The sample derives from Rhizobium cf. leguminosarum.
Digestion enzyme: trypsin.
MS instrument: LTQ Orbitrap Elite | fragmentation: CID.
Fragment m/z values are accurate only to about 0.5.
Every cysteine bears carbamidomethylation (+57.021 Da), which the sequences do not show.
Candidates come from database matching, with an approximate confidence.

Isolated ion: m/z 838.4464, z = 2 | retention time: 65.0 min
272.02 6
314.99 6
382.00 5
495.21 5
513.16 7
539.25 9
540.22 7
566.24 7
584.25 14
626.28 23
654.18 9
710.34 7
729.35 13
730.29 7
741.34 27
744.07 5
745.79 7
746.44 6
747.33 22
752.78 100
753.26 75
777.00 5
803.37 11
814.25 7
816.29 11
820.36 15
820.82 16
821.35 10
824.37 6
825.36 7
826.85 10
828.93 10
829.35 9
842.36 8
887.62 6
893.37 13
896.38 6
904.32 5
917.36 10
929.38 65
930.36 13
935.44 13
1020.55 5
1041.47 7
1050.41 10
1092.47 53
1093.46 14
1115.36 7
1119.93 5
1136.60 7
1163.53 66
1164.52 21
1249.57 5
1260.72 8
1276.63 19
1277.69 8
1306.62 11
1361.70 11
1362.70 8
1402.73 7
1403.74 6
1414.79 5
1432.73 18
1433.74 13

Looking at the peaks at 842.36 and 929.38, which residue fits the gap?
The spacing of 87.02 matches serine (S), whose residue mass is 87.03.

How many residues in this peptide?
Residue count: 16.

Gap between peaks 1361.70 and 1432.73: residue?
That is a gap of 71.03, so it matches alanine (A) (residue mass 71.04).

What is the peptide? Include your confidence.
1) GQTLIAYSTDPITAPK 0.99

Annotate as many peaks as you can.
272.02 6 unassigned
314.99 6 y3
382.00 5 b4-H2O
495.21 5 b5-H2O
513.16 7 b5
539.25 9 unassigned
540.22 7 unassigned
566.24 7 b6-H2O
584.25 14 b6
626.28 23 y6
654.18 9 unassigned
710.34 7 unassigned
729.35 13 b7-H2O
730.29 7 unassigned
741.34 27 y7
744.07 5 unassigned
745.79 7 y14^2
746.44 6 unassigned
747.33 22 b7
752.78 100 unassigned
753.26 75 unassigned
777.00 5 unassigned
803.37 11 unassigned
814.25 7 unassigned
816.29 11 b8-H2O
820.36 15 unassigned
820.82 16 unassigned
821.35 10 unassigned
824.37 6 y8-H2O
825.36 7 y8-NH3
826.85 10 unassigned
828.93 10 unassigned
829.35 9 prec-H2O^2
842.36 8 y8
887.62 6 unassigned
893.37 13 unassigned
896.38 6 unassigned
904.32 5 unassigned
917.36 10 b9-H2O
929.38 65 y9
930.36 13 y9 isotope
935.44 13 b9
1020.55 5 unassigned
1041.47 7 unassigned
1050.41 10 b10
1092.47 53 y10
1093.46 14 y10 isotope
1115.36 7 unassigned
1119.93 5 unassigned
1136.60 7 unassigned
1163.53 66 y11
1164.52 21 y11 isotope
1249.57 5 unassigned
1260.72 8 b12
1276.63 19 y12
1277.69 8 y12 isotope
1306.62 11 unassigned
1361.70 11 b13
1362.70 8 b13 isotope
1402.73 7 unassigned
1403.74 6 unassigned
1414.79 5 b14-H2O
1432.73 18 b14
1433.74 13 b14 isotope

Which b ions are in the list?
b5, b6, b7, b9, b10, b12, b13 and b14.

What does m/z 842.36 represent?
It is y8 at m/z 842.36: the last 8 residues (TDPITAPK), charge 1+.

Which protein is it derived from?
Large ribosomal subunit protein uL10 (rplJ, B5ZYS5, Rhizobium leguminosarum), residues 76 to 91; number of other genes with the same peptide: 1.

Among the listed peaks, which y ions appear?
y3, y6, y7, y8, y9, y10, y11, y12 and y14.